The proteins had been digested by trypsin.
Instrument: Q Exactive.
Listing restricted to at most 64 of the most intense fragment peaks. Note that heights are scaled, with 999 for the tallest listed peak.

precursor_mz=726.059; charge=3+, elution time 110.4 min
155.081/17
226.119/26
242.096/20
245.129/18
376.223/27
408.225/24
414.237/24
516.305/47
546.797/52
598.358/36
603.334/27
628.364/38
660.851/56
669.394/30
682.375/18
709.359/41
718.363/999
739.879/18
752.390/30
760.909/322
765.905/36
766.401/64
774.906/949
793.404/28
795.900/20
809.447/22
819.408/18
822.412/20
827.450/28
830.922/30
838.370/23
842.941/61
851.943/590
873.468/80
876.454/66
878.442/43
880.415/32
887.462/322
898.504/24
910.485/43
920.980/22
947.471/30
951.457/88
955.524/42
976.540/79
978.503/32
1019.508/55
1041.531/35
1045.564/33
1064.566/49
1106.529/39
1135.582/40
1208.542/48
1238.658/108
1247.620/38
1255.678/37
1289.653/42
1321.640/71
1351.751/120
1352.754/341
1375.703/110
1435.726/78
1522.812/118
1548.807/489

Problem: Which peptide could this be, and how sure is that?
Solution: KVADALASAAGHLDDLPGALSAL (99%)

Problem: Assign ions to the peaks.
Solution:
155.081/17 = int. PG
226.119/26 = int. PGA
242.096/20 = ?
245.129/18 = ?
376.223/27 = ?
408.225/24 = ?
414.237/24 = b4
516.305/47 = ?
546.797/52 = b12++
598.358/36 = b6
603.334/27 = b13++
628.364/38 = y7
660.851/56 = b14++
669.394/30 = b7
682.375/18 = ?
709.359/41 = b15-H2O++
718.363/999 = b15++
739.879/18 = ?
752.390/30 = ?
760.909/322 = ?
765.905/36 = b16-H2O++
766.401/64 = b16-NH3++
774.906/949 = b16++
793.404/28 = ?
795.900/20 = ?
809.447/22 = b9-H2O
819.408/18 = ?
822.412/20 = ?
827.450/28 = ?
830.922/30 = ?
838.370/23 = ?
842.941/61 = b18-H2O++
851.943/590 = b18++
873.468/80 = ?
876.454/66 = ?
878.442/43 = ?
880.415/32 = ?
887.462/322 = b19++
898.504/24 = b10
910.485/43 = ?
920.980/22 = ?
947.471/30 = ?
951.457/88 = ?
955.524/42 = b11
976.540/79 = ?
978.503/32 = ?
1019.508/55 = ?
1041.531/35 = ?
1045.564/33 = ?
1064.566/49 = ?
1106.529/39 = ?
1135.582/40 = ?
1208.542/48 = ?
1238.658/108 = ?
1247.620/38 = ?
1255.678/37 = ?
1289.653/42 = ?
1321.640/71 = ?
1351.751/120 = ?
1352.754/341 = ?
1375.703/110 = ?
1435.726/78 = b15
1522.812/118 = ?
1548.807/489 = b16